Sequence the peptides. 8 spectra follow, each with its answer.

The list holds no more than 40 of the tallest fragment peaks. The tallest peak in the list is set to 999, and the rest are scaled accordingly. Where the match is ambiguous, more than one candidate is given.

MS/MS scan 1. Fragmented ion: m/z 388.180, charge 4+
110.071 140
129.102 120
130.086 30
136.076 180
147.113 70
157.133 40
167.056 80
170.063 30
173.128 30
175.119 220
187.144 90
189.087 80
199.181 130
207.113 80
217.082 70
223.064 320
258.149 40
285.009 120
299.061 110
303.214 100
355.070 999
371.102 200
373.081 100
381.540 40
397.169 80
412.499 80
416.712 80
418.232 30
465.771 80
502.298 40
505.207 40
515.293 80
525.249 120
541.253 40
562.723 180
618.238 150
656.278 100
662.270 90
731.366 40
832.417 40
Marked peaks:
  175.119 y1 +R
  541.253 y4 +HND
  656.278 y5 +D
  397.169 y6^2 +H
  505.207 y8^2 +SE
  562.723 y9^2 +D
  662.270 y11^2 +AQ
  618.238 y10-NH3^2
  199.181 a2
  110.071 H immonium
What it could be:
  LLAQDSEHDHNDR - 0.99
Modifications: none | Source protein: Voltage-dependent L-type calcium channel subunit beta-3 (Cacnb3, P54285) | Position in protein: 459-471 | Organism: Mus musculus | Neutral mass: 1548.691 Da

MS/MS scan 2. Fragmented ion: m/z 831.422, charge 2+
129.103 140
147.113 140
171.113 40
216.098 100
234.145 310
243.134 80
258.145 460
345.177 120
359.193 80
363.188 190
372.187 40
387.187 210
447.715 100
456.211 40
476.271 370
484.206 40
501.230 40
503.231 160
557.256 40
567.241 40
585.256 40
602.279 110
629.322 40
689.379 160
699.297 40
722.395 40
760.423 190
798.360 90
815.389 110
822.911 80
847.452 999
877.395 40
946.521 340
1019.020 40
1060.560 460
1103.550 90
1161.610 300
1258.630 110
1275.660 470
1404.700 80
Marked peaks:
  147.113 y1 +K
  234.145 y2 +S
  363.188 y3 +E
  476.271 y4 +L
  689.379 y6 +NV
  760.423 y7 +A
  847.452 y8 +S
  946.521 y9 +V
  1060.560 y10 +N
  1161.610 y11 +T
  1275.660 y12 +N
  1404.700 y13 +E
  258.145 b3 +SGL
  387.187 b4 +E
  501.230 b5 +N
  602.279 b6 +T
  815.389 b8 +NV
  129.103 y1-H2O
  345.177 y3-H2O
  1258.630 y12-NH3
  629.322 y12-H2O^2
  484.206 b5-NH3
  585.256 b6-NH3
  699.297 b7-NH3
  798.360 b8-NH3
  359.193 a4
  822.911 prec-NH3^2
  171.113 internal GL
  216.098 internal NT
  243.134 internal LE
  372.187 internal NVSA
What it could be:
  SGLENTNVSANVLESK - 0.99
Modifications: none | Source protein: A-kinase anchor protein SPHKAP (Sphkap, Q6NSW3) | Position in protein: 230-245 | Organism: Mus musculus | Neutral mass: 1660.829 Da

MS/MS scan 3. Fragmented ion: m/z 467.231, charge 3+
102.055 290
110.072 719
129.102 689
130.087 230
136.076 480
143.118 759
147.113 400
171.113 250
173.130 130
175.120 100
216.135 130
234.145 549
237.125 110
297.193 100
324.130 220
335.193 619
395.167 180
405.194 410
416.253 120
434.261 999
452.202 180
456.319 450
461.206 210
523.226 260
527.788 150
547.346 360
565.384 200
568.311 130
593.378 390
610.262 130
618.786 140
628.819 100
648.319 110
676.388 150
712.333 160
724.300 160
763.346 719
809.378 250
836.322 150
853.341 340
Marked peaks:
  147.113 y1 +K
  234.145 y2 +S
  335.193 y3 +T
  434.261 y4 +V
  547.346 y5 +I
  676.388 y6 +E
  324.130 b3 +ADH
  395.167 b4 +A
  523.226 b5 +Q
  610.262 b6 +S
  724.300 b7 +N
  853.341 b8 +E
  129.102 y1-H2O
  130.087 y1-NH3
  216.135 y2-H2O
  416.253 y4-H2O
  836.322 b8-NH3
  102.055 E immonium
  110.072 H immonium
What it could be:
  ADHAQSNEIVTSK - 0.99
Modifications: none | Source protein: 480-kDa ankyrinG (Ank3, W6PPR4) | Position in protein: 2780-2792 | Organism: Mus musculus | Neutral mass: 1398.671 Da

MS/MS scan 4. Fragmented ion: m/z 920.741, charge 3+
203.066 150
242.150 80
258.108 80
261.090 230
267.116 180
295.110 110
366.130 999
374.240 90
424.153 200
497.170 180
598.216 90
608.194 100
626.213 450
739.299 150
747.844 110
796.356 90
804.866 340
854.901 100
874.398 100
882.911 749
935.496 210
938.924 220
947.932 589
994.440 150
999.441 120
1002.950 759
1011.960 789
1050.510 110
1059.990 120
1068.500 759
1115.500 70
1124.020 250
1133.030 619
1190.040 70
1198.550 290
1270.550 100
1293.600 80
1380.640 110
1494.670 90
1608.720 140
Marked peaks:
  374.240 y3 +NLK
  935.496 y7
  1293.600 y10 +NED
  1380.640 y11 +S
  1494.670 y12 +N
  747.844 y12^2
  1608.720 y13 +N
  804.866 y13^2
  882.911 y15^2 +GV
  203.066 b2 +SD
  366.130 b3 +Y
  497.170 b4 +M
  626.213 b5 +E
  739.299 b6 +I
  796.356 y13-NH3^2
  874.398 y15-NH3^2
  938.924 y16-NH3^2
  1002.950 y17-NH3^2
  1124.020 y19-NH3^2
  598.216 a5
  242.150 internal IQ
  258.108 internal QE
  261.090 internal ME
  267.116 internal YM-CO
  295.110 internal YM
  424.153 internal YME
What it could be:
  SDYMEIQEGVNNSNEDFREENLK - 0.99
Modifications: none | Source protein: Potassium voltage-gated channel subfamily A member 2 (Kcna2, P63141) | Position in protein: 456-478 | Organism: Mus musculus | Neutral mass: 2759.201 Da

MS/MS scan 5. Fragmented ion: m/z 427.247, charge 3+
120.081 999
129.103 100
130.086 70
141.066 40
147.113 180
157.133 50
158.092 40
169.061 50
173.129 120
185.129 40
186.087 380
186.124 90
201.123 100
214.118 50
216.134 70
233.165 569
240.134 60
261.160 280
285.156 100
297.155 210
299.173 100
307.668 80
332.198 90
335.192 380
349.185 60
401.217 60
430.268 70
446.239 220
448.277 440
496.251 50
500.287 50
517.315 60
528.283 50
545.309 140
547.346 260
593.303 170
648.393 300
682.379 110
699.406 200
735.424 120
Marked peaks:
  147.113 y1 +K
  335.192 y3 +TS
  448.277 y4 +L
  547.346 y5 +V
  648.393 y6 +T
  735.424 y7 +S
  261.160 b2 +FL
  332.198 b3 +A
  446.239 b4 +N
  545.309 b5 +V
  129.103 y1-H2O
  130.086 y1-NH3
  216.134 y2-H2O
  430.268 y4-H2O
  528.283 b5-NH3
  233.165 a2
  517.315 a5
  157.133 internal LA-CO
  158.092 internal AN-CO
  173.129 internal TV-CO
  185.129 internal LA
  186.087 internal AN
  186.124 internal NV-CO
  201.123 internal TV
  214.118 internal NV
  285.156 internal ANV
  299.173 internal LAN
  120.081 F immonium
What it could be:
  FLANVSTVLTSK - 0.99
Modifications: none | Source protein: Hemoglobin subunit alpha (HBA, P01966) | Position in protein: 129-140 | Organism: Bos taurus | Neutral mass: 1278.719 Da

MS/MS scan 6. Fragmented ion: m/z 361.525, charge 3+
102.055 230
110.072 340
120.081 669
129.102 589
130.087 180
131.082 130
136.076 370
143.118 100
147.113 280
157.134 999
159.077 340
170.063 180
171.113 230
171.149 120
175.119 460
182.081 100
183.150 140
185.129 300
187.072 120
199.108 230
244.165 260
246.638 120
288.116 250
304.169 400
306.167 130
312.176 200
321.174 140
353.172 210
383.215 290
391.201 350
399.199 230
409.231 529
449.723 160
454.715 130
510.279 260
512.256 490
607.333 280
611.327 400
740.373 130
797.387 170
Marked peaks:
  175.119 y1 +R
  312.176 y2 +H
  383.215 y3 +A
  512.256 y4 +E
  611.327 y5 +V
  306.167 y5^2
  740.373 y6 +E
  797.387 y7 +G
  399.199 y7^2
  449.723 y8^2 +T
  185.129 b2 +AL
  157.134 a2
  102.055 E immonium
  110.072 H immonium
What it could be:
  ALTGEVEAHR - 0.99
Modifications: none | Source protein: Spectrin beta chain (Sptbn4, Q8VIE5) | Position in protein: 813-822 | Organism: Mus musculus | Neutral mass: 1081.553 Da

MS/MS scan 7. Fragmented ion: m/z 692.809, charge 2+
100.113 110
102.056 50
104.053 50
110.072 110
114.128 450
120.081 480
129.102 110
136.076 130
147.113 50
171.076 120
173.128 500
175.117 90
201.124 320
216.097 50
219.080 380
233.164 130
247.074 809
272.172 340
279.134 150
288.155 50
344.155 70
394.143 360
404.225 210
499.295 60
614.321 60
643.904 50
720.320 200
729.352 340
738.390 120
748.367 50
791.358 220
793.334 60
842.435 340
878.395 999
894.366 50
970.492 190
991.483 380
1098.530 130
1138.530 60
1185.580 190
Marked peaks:
  175.117 y1 +R
  404.225 y4 +GTA
  720.320 y7 +SND
  791.358 y8 +A
  878.395 y9 +S
  991.483 y10 +I
  1138.530 y11 +F
  247.074 b2 +DM
  394.143 b3 +F
  219.080 a2
  173.128 internal IS-CO
  201.124 internal IS
  104.053 M immonium
  120.081 F immonium
What it could be:
  DMFISASNDGTAR - 0.99
Modifications: none | Source protein: Echinoderm microtubule-associated protein-like 6 (Eml6, Q5SQM0) | Position in protein: 1700-1712 | Organism: Mus musculus | Neutral mass: 1383.603 Da

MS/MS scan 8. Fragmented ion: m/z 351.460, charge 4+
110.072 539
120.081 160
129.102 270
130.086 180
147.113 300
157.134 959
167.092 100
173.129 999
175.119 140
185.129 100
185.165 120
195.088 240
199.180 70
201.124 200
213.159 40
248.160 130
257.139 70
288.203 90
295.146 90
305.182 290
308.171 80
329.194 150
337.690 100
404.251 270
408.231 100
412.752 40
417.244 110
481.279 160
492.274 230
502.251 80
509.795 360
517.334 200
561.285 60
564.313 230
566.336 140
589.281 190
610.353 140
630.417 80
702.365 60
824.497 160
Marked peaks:
  147.113 y1 +K
  248.160 y2 +T
  305.182 y3 +G
  404.251 y4 +V
  517.334 y5 +L
  630.417 y6 +I
  824.497 y8 +GH
  412.752 y8^2
  481.279 y9^2 +H
  509.795 y10^2 +G
  566.336 y11^2 +L
  185.129 b2 +AI
  129.102 y1-H2O
  130.086 y1-NH3
  157.134 a2
  167.092 internal GH-CO
  173.129 internal IS-CO
  185.165 internal LV-CO
  195.088 internal GH
  201.124 internal IS
  213.159 internal LV
  308.171 internal LGH
  110.072 H immonium
What it could be:
  AISLGHGHILVGTK - 0.99
Modifications: none | Source protein: Echinoderm microtubule-associated protein-like 5 (Eml5, Q8BQM8) | Position in protein: 963-976 | Organism: Mus musculus | Neutral mass: 1401.811 Da

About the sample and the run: The sample is from Mus musculus. Enzyme: trypsin. Measurements were performed with Q Exactive as the instrument.